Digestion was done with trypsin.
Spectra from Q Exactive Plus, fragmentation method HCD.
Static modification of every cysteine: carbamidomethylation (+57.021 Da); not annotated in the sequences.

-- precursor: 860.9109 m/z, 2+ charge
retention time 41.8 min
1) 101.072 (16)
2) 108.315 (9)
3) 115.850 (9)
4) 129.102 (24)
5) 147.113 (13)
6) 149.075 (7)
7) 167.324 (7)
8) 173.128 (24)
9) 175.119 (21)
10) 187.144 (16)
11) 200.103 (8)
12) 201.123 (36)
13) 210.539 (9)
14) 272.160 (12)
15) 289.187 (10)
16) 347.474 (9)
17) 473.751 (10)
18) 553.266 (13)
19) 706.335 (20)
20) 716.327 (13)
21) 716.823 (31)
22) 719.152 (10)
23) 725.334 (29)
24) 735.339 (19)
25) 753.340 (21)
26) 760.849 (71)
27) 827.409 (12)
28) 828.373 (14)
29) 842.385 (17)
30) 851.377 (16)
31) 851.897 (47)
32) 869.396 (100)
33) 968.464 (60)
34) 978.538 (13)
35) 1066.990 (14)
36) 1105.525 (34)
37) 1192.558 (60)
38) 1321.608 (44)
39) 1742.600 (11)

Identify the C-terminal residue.
Arginine (R)

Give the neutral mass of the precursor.
1719.807 Da, which is the difference m/z − 1.00728 multiplied by 2.

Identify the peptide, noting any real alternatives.
SLAQESHVYTEETAR
How sure: 0.99

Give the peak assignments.
y7 869.396
y13²⁺ 760.849
y8 968.464
y10 1192.558
precursor-H2O²⁺ 851.897
y11 1321.608
b2 201.123
y9 1105.525
y12-NH3²⁺ 716.823
y12²⁺ 725.334
a2 173.128
y1 175.119
y6 706.335
b7-H2O 735.339
Imm-Q 101.072
y9²⁺ 553.266
y12-H2O²⁺ 716.327
b3 272.160
int. AQ 200.103

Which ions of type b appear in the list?
b2 and b3.

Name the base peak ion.
m/z 869.396 is identified as y7, representing the last 7 residues (YTEETAR), charge 1+.